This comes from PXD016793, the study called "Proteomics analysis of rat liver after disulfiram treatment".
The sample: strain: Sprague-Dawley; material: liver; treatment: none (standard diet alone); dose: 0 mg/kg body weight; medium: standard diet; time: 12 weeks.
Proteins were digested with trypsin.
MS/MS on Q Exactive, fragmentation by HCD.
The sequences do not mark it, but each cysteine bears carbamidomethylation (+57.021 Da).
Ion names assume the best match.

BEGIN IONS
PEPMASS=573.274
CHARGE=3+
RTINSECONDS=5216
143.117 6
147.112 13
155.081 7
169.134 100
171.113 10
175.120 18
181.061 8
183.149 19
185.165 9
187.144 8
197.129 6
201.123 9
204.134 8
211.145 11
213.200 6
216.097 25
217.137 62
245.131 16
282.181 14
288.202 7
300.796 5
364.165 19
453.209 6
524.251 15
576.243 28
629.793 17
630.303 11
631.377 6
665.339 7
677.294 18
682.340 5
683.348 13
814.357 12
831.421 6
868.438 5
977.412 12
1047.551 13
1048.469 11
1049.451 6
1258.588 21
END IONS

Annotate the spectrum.
147.112 is y1; 204.134 is y2; 217.137 is a2; 245.131 is b2; 282.181 is internal-PLA; 364.165 is y3; 576.243 is y5; 629.793 is y11++; 677.294 is y6; 683.348 is internal-PLAYHT; 814.357 is y7; 977.412 is y8; 1258.588 is y11

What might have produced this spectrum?
  LMSQPLAYHTPDCGK | 0.99

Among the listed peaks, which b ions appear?
b2.